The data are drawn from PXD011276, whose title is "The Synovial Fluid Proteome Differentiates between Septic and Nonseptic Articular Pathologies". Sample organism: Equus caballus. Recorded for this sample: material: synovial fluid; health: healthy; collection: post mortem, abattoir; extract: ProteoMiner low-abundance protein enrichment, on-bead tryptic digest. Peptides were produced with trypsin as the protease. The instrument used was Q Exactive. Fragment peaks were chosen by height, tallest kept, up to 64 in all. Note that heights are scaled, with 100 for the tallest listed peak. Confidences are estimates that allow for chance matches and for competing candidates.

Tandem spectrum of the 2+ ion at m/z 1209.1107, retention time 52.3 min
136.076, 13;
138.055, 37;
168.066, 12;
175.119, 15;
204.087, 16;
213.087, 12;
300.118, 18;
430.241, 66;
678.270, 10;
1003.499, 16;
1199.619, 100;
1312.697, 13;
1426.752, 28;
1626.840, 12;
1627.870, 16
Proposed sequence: LPDSSYQSINIPVTQNMVPSAR (very likely)
Modifications: none | Chemical formula: C104H169N29O35S | Calculated mass: 2416.2057 Da | Precursor mass error: +0.5 ppm | Share of listed intensity explained: 76% | Bonds covered: 6 of 21 | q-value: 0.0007 | From protein: Complement C5 (C5, A0A9L0RMF3) | Protein positions: 518-539 | Observed mass: 2416.207 Da
Identified fragments: y1 175.119; y4 430.241; y9 1003.499; y11 1199.619; y12 1312.697; y13 1426.752; internal-PD 213.087; internal-PDS 300.118; internal-PDSSYQ 678.270; Imm-Y 136.076